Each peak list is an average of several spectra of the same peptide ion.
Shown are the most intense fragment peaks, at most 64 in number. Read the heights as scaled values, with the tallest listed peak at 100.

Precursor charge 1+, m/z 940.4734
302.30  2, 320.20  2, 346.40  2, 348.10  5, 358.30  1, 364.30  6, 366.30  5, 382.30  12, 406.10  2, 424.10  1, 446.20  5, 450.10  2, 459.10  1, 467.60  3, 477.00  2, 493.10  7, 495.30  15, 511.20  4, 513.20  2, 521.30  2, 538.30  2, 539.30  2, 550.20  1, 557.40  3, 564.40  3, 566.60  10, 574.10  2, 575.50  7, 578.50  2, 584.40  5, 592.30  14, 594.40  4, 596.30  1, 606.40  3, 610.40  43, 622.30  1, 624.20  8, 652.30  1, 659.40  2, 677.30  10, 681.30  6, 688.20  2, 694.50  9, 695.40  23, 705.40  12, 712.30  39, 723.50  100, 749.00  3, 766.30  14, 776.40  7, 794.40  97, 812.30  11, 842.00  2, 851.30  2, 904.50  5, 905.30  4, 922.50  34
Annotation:
- b_4, 495.30
- b_5-H2O, 592.30
- b_5, 610.40
- y_6-H2O, 694.50
- a_6 or y_6-NH3, 695.40
- b_6-H2O, 705.40
- y_6, 712.30
- b_6, 723.50
- a_7, 766.30
- b_7, 794.40
- precursor-H2O, 922.50
Top candidate: VEHEDIAK, almost certain
Matched intensity: 69% | Bonds covered: 5 of 7 | Protein match: Aminopeptidase N (pepN, P04825) | Location: 670-677 | Order not fixed by the main ion series: V1-E2, H3-E4

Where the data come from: This sample is of Escherichia coli origin. Which fragmentation method? CID. Expect fragment mass errors of up to 0.5 m/z.